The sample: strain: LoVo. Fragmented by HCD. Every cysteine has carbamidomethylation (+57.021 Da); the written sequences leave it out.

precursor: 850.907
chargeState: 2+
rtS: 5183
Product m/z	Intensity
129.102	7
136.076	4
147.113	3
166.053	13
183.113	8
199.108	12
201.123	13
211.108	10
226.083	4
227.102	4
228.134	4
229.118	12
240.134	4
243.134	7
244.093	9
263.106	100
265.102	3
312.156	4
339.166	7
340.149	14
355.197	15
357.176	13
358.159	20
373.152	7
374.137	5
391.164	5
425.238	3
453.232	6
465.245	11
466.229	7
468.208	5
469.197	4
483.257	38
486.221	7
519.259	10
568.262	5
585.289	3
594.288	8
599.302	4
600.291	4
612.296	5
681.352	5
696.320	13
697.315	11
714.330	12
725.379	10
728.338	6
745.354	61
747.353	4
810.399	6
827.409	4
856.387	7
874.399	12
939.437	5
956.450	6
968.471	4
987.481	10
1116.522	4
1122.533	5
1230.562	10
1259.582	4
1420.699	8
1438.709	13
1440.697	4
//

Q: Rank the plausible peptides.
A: EVELNELEPEKQPM[Oxidation]
Probability correct: 0.99

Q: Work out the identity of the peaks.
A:
ion	m/z
y1	166.053
y2-CH4SO	199.108
a2	201.123
b2-H2O	211.108
int NE-H2O	226.083
int EP	227.102
int LN	228.134
b2	229.118
int EL	243.134
int NE	244.093
y2	263.106
int ELN-H2O	339.166
b3-H2O	340.149
int PEK	355.197
int ELN	357.176
b3	358.159
y3-H2O	373.152
y3-NH3	374.137
y3	391.164
b4-H2O	453.232
int PEKQ	483.257
int ELNE	486.221
y4	519.259
b5-NH3	568.262
b5	585.289
y6-CH4SO	681.352
b6-H2O	696.320
b6	714.330
y6	745.354
y7-CH4SO	810.399
b7	827.409
y7-H2O	856.387
y7	874.399
b8-NH3	939.437
b8	956.450
y8	987.481
y9	1116.522
y10	1230.562
b12-H2O	1420.699
b12	1438.709